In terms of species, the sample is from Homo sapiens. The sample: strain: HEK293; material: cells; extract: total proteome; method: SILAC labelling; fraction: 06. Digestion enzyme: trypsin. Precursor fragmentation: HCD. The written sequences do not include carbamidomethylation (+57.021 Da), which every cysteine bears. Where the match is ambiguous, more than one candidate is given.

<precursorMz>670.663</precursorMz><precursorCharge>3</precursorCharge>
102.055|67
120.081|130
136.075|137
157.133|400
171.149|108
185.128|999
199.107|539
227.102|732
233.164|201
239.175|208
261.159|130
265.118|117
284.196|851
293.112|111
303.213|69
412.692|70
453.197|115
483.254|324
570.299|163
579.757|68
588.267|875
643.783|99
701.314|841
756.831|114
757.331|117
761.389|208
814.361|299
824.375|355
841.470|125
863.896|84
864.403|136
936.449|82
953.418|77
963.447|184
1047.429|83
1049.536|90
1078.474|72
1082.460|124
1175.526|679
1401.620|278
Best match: ALVVPEPEPDSDSNQERK
Certainty: confident
Competing matches: n/a
Formula: C84H136N24O33; Calculated monoisotopic mass: 2008.9702 Da; Backbone bonds with an ion: 9 of 17; Protein's organism: Homo sapiens; Residues the ladder does not order: A1-L2, P5-E6, P7-E8, S11-D12, S13-E16, R17-K18
Fragment ions:
303.213 → y2
761.389 → y6
963.447 → y8
1078.474 → y9
1175.526 → y10
588.267 → y10(2+)
1401.620 → y12
701.314 → y12(2+)
814.361 → y14(2+)
863.896 → y15(2+)
185.128 → b2
284.196 → b3
579.757 → y10-NH3(2+)
643.783 → y11-H2O(2+)
756.831 → y13-H2O(2+)
157.133 → a2
199.107 → PE-CO internal
227.102 → PE internal
453.197 → PEPE internal
102.055 → imm E
757.331 → y13-H2O(2+)+i
864.403 → y15(2+)+i